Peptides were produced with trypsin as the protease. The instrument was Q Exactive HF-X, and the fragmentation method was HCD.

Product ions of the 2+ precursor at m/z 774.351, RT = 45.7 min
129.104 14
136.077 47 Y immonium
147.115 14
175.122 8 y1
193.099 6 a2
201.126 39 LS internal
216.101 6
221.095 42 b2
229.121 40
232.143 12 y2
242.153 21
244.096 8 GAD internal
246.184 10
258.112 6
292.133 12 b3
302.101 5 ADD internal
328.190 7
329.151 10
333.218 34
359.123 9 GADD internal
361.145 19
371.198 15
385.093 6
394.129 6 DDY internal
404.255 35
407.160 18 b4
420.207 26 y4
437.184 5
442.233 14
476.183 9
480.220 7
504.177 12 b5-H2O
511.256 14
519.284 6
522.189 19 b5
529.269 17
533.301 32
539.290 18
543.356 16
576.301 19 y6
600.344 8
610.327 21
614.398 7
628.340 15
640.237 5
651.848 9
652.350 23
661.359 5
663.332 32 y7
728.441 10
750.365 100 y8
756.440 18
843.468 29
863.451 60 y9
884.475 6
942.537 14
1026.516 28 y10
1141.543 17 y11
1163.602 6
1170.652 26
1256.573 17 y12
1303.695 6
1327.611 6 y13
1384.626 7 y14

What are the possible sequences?
  YGADDYLSSGVGMGR - very strong

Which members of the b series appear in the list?
b2, b3, b4 and b5.